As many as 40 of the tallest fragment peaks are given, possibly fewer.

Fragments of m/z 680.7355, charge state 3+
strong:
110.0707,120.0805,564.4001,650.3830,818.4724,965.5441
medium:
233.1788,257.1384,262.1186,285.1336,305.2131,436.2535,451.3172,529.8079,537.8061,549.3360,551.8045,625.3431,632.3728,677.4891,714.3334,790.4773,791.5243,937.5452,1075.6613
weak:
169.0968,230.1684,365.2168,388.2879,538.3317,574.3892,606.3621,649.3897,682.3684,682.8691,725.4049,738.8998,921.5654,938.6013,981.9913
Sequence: (tmtpro)-MLTPAFHFNILK(tmtpro) - 0.99
PTMs: a TMTpro tag on the N-terminus and a TMTpro tag on K12
Formula: C85[13C]14H156N18[15N]4O21S
Theoretical neutral mass: 2039.1887 Da
Mass error: -2.0 ppm
Intensity explained: 90%
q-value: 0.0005
Observed mass: 2039.185 Da
Fragment annotation:
- 110.07: immonium H
- 120.08: immonium F
- 169.10: internal-PA
- 257.14: internal-FH-CO
- 262.12: internal-FN
- 285.13: internal-FH
- 305.21: cleaved tag
- 436.25: b1
- 451.32: y1
- 538.33: y6 2+
- 549.34: b2
- 551.80: b7 2+
- 564.40: y2
- 625.34: b8 2+
- 632.37: b3-H2O
- 650.38: b3
- 677.49: y3
- 682.37: b9 2+
- 682.87: b9 2+ 13C
- 714.33: internal-PAFHFN
- 738.90: b10 2+
- 790.48: a5
- 791.52: y4
- 818.47: b5
- 921.57: y5-NH3
- 937.55: a6
- 938.60: y5
- 965.54: b6
- 1075.66: y6

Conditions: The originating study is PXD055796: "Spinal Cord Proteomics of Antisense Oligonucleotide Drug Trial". Species: Homo sapiens. Conditions of this sample: run type: fraction series; material: spinal cord tissue; extract: high-pH reversed-phase peptide fraction; fraction: 60. Protease used: trypsin. The peptide ions were fragmented by HCD; the mass spectrometer was Orbitrap Astral.